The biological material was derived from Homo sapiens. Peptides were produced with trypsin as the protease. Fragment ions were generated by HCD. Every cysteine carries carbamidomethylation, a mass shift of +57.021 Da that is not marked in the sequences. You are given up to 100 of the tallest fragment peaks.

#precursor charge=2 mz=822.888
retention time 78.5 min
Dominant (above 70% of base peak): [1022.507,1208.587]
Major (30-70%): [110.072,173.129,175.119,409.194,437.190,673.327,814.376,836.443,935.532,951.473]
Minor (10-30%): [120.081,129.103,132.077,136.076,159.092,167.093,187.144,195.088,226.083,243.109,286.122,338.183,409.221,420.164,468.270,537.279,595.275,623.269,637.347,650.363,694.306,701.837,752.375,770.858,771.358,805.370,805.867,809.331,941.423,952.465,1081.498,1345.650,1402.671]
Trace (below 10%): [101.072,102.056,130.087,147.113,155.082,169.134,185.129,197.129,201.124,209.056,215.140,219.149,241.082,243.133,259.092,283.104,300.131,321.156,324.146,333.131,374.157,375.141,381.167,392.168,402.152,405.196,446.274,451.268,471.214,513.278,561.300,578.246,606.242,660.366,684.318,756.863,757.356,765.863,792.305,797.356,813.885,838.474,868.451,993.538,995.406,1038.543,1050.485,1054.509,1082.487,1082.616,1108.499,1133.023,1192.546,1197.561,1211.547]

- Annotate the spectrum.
  immonium Q = 101.07 | immonium H = 110.07 | immonium Y = 136.08 | immonium W = 159.09 | int. GH-CO = 167.09 | y1 = 175.12 | int. GH = 195.09 | b2-NH3 = 226.08 | b2 = 243.11 | b3-NH3 = 283.10 | b3 = 300.13 | y2-NH3 = 321.16 | int. HW = 324.15 | y2 = 338.18 | int. GHW = 381.17 | a4 = 409.19 | y3 = 409.22 | b4-NH3 = 420.16 | b4 = 437.19 | y4 = 537.28 | a5 = 595.28 | b5-NH3 = 606.24 | b5 = 623.27 | y5 = 650.36 | y10++ = 673.33 | b6 = 694.31 | y11++ = 701.84 | y12-H2O++ = 756.86 | y12-NH3++ = 757.36 | y12++ = 765.86 | b7-NH3 = 792.31 | b7 = 809.33 | prec-H2O++ = 813.89 | prec-NH3++ = 814.38 | y6 = 836.44 | y7 = 951.47 | b8 = 995.41 | y8 = 1022.51 | b9 = 1108.50 | y9 = 1208.59 | y10 = 1345.65 | y11 = 1402.67

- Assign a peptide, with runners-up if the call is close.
  NQGHWADWLQAYR 0.99

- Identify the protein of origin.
  Protein adenylyltransferase SelO, mitochondrial (SELENOO, Q9BVL4), residues 551 to 563.

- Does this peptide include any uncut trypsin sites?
  There are none.

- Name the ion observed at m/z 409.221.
  The signal at m/z 409.221 is annotated y3: the last 3 residues (AYR), charge 1+.

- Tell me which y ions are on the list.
  y1, y2, y3, y4, y5, y6, y7, y8, y9, y10, y11 and y12.